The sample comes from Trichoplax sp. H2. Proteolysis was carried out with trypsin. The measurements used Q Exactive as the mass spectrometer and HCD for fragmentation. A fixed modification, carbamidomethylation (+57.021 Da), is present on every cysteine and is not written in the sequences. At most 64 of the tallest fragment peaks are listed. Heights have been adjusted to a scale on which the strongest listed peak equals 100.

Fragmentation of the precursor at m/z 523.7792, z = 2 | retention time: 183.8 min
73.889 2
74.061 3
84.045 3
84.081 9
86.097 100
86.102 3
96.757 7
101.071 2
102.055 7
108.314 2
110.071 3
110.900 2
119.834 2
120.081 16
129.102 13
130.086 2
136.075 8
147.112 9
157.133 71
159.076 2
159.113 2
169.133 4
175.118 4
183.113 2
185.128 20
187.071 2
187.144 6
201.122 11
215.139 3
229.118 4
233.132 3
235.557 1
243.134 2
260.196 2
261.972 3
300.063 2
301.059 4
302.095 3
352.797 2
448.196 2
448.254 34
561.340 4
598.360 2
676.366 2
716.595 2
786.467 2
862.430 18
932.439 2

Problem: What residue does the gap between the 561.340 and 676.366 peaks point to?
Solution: The observed gap, 115.026, agrees with the residue mass of aspartate (D), 115.027.

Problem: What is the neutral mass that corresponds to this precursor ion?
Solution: 1045.544 Da, found by subtracting 1.00728 from the m/z and multiplying the difference by 2.

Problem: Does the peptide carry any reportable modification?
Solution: Nope.

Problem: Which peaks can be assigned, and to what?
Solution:
y1 +K	147.112
y4 +PGF	448.254
y5 +I	561.340
y6 +D	676.366
y8 +GE	862.430
b2 +AL	185.128
y1-18	129.102
y1-17	130.086
a2	157.133
int GE-28	159.076
int GE	187.071
int DI-28	201.122
int DI	229.118
int GED	302.095
immonium E-18	84.045
immonium K-17	84.081
immonium L/I	86.097
immonium E	102.055
immonium F	120.081

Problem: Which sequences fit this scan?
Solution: ALGEDIPGFK (prob. 99%)